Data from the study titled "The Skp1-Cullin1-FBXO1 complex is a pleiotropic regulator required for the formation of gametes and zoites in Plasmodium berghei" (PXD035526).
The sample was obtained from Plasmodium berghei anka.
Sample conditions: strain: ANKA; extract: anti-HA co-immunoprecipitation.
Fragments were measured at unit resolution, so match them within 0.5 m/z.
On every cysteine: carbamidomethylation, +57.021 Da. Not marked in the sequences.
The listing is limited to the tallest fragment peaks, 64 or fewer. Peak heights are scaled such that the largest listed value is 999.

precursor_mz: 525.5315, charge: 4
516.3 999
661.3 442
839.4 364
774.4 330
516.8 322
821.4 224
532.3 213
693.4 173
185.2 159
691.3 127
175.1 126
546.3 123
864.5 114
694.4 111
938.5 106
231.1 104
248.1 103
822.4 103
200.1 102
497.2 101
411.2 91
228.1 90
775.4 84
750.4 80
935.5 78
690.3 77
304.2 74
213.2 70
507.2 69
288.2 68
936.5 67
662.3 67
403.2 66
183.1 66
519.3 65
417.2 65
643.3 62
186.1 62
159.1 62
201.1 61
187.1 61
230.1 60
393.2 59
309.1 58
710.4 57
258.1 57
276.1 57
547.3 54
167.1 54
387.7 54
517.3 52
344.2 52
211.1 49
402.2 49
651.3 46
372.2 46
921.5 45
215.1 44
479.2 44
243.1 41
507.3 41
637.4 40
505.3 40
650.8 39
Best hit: no reliable match
Neutral mass: 2098.097 Da